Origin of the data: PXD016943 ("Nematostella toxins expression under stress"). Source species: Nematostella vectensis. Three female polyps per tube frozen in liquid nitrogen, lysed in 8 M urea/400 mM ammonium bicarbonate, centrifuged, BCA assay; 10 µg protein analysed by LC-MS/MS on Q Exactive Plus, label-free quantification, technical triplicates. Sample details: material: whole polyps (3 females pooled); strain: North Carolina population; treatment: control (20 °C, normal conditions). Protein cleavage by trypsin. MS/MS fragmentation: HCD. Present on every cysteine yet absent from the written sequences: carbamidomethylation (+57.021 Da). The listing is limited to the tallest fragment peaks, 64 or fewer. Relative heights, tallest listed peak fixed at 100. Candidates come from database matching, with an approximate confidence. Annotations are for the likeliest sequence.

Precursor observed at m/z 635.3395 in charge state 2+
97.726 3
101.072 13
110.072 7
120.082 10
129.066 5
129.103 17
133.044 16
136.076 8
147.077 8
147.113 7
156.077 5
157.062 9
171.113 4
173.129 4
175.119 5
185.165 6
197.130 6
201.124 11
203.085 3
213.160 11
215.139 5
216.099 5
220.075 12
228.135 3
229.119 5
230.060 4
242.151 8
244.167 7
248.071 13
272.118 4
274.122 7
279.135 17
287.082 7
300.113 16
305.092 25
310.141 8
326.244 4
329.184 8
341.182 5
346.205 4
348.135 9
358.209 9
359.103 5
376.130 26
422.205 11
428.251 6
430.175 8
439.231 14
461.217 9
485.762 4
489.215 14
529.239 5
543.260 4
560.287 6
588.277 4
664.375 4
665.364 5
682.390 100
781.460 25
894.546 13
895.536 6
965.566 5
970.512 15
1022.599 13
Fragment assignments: internal GA-CO at 101.072; internal GA at 129.066; y1-H2O at 129.103; a1 at 133.044; y1 at 147.113; internal GL at 171.113; internal LV-CO at 185.165; internal VP at 197.130; internal LV at 213.160; internal SGA at 216.099; a2 at 220.075; internal LN at 228.135; b2-H2O at 230.060; internal GAL at 242.151; y2 at 244.167; b2 at 248.071; b3-H2O at 287.082; b3 at 305.092; internal SGAL at 329.184; y3-NH3 at 341.182; a4 at 348.135; y3 at 358.209; b4 at 376.130; internal PGGLN at 439.231; a5 at 461.217; b5 at 489.215; a6 at 560.287; b6 at 588.277; y7-NH3 at 665.364; y7 at 682.390; y8 at 781.460; y9 at 894.546; y11 at 1022.599
Proposed sequence: CSGALVPGGLNPK
Conf.: high, 99%
Close rivals: none found
Explained intensity: 67%
Bonds covered: 8 of 12
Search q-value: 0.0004
Observed mass: 1268.664 Da
Cleavage: one end was not made by the enzyme
Residues the ladder does not order: C1-S2, P7-L10